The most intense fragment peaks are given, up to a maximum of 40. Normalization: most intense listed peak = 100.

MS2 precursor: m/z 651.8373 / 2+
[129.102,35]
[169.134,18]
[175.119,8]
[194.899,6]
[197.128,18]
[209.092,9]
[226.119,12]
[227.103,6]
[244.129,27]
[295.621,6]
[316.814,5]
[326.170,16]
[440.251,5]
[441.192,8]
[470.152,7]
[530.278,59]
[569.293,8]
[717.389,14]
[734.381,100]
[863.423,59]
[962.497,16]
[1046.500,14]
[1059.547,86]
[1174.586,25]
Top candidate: KDPVEPEVAYR (prob. 0.99)
Source protein: Glutamate decarboxylase (CPZ25_017700, A0A4P9CDW7); Taxon: Eubacterium maltosivorans; Neutral mass: 1301.660 Da; Residues whose order the peaks leave open: P6-Y10
Annotated peaks:
- internal PV-CO, 169.13
- y1, 175.12
- internal PV, 197.13
- b2-H2O, 226.12
- b2-NH3, 227.10
- b2, 244.13
- internal PVE, 326.17
- b4, 440.25
- y9²⁺, 530.28
- b5, 569.29
- y6, 734.38
- y7, 863.42
- y8, 962.50
- y9, 1059.55
- y10, 1174.59

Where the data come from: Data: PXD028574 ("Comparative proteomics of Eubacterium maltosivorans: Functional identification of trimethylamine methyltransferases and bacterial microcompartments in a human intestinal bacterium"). The sample was sourced from Eubacterium maltosivorans. Experimental condition: material: cells; medium: basal medium with 2.5 g/L peptone and 2.5 g/L yeast extract; treatment: choline; dose: 20 mM; time: late exponential phase. The digest was prepared with trypsin. MS/MS on Orbitrap Exploris 480, fragmentation by HCD.